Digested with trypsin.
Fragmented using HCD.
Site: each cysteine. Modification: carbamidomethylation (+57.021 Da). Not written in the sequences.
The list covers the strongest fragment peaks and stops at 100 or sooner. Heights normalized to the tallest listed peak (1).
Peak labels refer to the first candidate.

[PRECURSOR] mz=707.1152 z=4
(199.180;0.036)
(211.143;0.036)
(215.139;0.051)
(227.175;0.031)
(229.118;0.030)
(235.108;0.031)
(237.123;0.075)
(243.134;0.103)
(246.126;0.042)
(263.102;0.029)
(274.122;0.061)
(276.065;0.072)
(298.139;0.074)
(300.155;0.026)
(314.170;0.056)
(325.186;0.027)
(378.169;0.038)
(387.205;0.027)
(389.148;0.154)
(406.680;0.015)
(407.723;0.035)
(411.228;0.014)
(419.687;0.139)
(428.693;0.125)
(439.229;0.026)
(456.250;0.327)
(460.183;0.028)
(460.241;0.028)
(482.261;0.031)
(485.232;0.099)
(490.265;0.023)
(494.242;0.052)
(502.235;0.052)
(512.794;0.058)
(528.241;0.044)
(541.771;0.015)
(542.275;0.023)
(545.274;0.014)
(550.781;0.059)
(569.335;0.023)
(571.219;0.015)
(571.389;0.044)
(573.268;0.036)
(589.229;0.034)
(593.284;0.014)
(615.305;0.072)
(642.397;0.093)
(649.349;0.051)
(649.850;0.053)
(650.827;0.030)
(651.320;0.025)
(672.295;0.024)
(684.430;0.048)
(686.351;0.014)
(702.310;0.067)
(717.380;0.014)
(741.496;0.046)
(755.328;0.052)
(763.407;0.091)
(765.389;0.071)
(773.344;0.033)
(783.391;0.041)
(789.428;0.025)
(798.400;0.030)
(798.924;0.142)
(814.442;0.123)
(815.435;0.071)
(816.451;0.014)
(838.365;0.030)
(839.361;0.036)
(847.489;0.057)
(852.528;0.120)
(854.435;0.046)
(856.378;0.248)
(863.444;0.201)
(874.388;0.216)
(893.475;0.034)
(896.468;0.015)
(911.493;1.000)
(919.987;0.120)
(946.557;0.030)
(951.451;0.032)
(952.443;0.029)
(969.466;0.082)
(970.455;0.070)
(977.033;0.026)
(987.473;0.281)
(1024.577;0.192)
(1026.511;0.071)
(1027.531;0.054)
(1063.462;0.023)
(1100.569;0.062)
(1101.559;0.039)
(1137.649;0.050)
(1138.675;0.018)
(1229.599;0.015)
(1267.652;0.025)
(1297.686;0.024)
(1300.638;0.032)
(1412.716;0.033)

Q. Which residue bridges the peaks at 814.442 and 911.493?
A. Delta = 97.051; match: proline (P) (residue mass 97.053).

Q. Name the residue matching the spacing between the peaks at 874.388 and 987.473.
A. Delta = 113.085; match: leucine or isoleucine (L/I) (residue mass 113.084).

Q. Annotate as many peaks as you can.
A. 460.241 -> y4+; 814.442 -> y7+; 407.723 -> y7++; 911.493 -> y8+; 456.250 -> y8++; 1024.577 -> y9+; 512.794 -> y9++; 569.335 -> y10++; 1297.686 -> y11+; 649.349 -> y11++; 1412.716 -> y12+; 763.407 -> y13++; 798.924 -> y14++; 863.444 -> y15++; 919.987 -> y16++; 528.241 -> b5+; 672.295 -> b7+; 773.344 -> b8+; 874.388 -> b9+; 987.473 -> b10+; 494.242 -> b10++; 550.781 -> b11++; 1229.599 -> b12+; 615.305 -> b12++; 1300.638 -> b13+; 650.827 -> b13++; 893.475 -> y8-H2O+; 854.435 -> y15-H2O++; 755.328 -> b8-H2O+; 378.169 -> b8-H2O++; 856.378 -> b9-H2O+; 428.693 -> b9-H2O++; 969.466 -> b10-H2O+; 970.455 -> b10-NH3+; 485.232 -> b10-H2O++; 541.771 -> b11-H2O++; 199.180 -> internal-LL-CO; 211.143 -> internal-LP; 215.139 -> internal-TL; 227.175 -> internal-LL; 229.118 -> internal-LD; 243.134 -> internal-LE; 246.126 -> internal-CI-CO; 274.122 -> internal-CI; 276.065 -> internal-DC; 300.155 -> internal-ALD; 314.170 -> internal-LEA; 387.205 -> internal-CIL; 389.148 -> internal-LDC; 460.183 -> internal-ALDC; 502.235 -> internal-LDCI; 649.850 -> y11++ M+1

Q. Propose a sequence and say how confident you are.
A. (ac)-KDGNASGTTLLEALDCILPPTRPTDK
Conf.: high
Competing matches: none in contention